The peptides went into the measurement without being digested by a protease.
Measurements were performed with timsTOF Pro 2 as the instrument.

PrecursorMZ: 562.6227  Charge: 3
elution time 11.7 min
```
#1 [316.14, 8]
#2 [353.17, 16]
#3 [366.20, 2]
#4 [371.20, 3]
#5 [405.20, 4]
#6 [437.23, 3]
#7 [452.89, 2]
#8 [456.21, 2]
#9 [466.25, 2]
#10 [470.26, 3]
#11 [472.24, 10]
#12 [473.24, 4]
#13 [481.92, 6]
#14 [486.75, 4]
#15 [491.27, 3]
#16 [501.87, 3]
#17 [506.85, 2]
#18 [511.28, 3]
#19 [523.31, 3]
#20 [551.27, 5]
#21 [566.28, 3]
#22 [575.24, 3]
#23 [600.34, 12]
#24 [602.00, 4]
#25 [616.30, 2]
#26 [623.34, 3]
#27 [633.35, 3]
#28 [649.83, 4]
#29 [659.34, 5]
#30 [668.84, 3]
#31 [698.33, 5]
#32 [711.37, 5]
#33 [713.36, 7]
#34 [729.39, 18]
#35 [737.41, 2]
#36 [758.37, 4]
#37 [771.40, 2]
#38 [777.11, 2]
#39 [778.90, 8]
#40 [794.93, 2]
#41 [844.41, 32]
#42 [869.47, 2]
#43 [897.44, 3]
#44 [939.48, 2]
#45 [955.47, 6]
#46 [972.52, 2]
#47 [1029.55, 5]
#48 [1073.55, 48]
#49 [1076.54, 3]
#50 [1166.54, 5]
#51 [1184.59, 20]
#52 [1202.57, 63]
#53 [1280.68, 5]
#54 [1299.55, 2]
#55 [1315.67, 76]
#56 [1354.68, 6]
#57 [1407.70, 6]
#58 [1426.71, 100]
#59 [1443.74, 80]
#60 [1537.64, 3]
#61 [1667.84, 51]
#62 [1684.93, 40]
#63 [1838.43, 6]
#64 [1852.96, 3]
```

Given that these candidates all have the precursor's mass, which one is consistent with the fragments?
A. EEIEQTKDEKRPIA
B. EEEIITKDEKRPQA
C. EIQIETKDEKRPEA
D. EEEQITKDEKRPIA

The peptide is EIQIETKDEKRPEA (C). The b and y ions that match come to 1 for A, 1 for B, 13 for C and 1 for D.

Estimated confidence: 99%
Marked peaks:
- 316.14: y_3
- 472.24: y_4
- 600.34: y_5
- 729.39: y_6
- 844.41: y_7
- 972.52: y_8
- 486.75: y_8^2
- 1073.55: y_9
- 1202.57: y_10
- 1315.67: y_11
- 1443.74: y_12
- 481.92: y_12^3
- 778.90: y_13^2
- 371.20: b_3
- 711.37: y_6-H2O
- 955.47: y_8-NH3
- 1184.59: y_10-H2O
- 649.83: y_11-NH3^2
- 1426.71: y_12-NH3
- 713.36: y_12-H2O^2
- 353.17: b_3-H2O
- 466.25: b_4-H2O
- 939.48: b_8-H2O